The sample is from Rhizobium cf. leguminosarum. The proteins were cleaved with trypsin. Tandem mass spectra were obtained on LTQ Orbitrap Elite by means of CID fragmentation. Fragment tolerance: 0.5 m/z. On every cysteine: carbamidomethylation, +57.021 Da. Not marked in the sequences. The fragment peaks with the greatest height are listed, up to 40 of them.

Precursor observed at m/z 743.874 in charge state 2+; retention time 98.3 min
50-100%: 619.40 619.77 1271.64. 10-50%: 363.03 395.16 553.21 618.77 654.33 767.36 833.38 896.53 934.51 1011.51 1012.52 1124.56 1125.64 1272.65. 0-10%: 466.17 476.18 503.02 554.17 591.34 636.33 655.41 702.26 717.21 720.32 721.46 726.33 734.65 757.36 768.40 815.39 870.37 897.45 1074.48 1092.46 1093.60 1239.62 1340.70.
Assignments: 395.16 -> y3, 466.17 -> y4, 553.21 -> y5, 654.33 -> y6, 767.36 -> y7, 896.53 -> y8, 1011.51 -> y9, 1124.56 -> y10, 1271.64 -> y11, 363.03 -> b3, 476.18 -> b4, 591.34 -> b5, 720.32 -> b6, 833.38 -> b7, 934.51 -> b8, 1092.46 -> b10, 1239.62 -> b11, 1340.70 -> b12, 702.26 -> b6-H2O, 815.39 -> b7-H2O, 1074.48 -> b10-H2O, 554.17 -> y5 iso1, 655.41 -> y6 iso1, 721.46 -> b6 iso1, 768.40 -> y7 iso1, 897.45 -> y8 iso1, 1012.52 -> y9 iso1, 1093.60 -> b10 iso1, 1125.64 -> y10 iso1, 1272.65 -> y11 iso1
Best hit: SQFLDEITSAFTK, very strong
Bond coverage: 11 of 12
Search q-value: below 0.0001
Neutral mass: 1485.733 Da